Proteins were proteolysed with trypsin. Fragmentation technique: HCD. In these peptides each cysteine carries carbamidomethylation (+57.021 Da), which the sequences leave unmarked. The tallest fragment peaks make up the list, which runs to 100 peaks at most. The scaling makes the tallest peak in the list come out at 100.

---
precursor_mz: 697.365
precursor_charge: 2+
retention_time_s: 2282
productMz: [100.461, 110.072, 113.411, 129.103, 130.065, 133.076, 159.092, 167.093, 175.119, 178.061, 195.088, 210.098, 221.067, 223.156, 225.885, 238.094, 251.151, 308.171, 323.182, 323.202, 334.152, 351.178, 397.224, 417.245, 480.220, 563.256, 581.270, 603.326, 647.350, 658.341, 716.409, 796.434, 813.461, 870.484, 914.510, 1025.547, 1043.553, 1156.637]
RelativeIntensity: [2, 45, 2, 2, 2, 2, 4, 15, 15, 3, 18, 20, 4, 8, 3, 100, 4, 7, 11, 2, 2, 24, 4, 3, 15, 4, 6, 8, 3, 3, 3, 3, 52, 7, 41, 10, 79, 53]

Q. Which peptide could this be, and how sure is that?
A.
1. [Carbamyl]-GHLETPIWIER (0.85)

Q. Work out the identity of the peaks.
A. 175.119 y1, 417.245 y3, 603.326 y4, 716.409 y5, 813.461 y6, 914.510 y7, 1043.553 y8, 1156.637 y9, 647.350 y10^2+, 238.094 b2, 351.178 b3, 480.220 b4, 581.270 b5, 796.434 y6-NH3, 1025.547 y8-H2O, 563.256 b5-H2O, 210.098 a2, 323.182 a3, 223.156 int HL-CO, 251.151 int HL, 397.224 int PIW, 110.072 imm(H), 159.092 imm(W)

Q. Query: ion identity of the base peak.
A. m/z: 238.094 | Ion: b2 | Description: the first 2 residues (GH), charge 1+

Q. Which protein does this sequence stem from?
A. Neutral alpha-glucosidase AB (Ganab, Q8BHN3), residues 881 to 891.

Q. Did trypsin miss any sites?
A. No, none.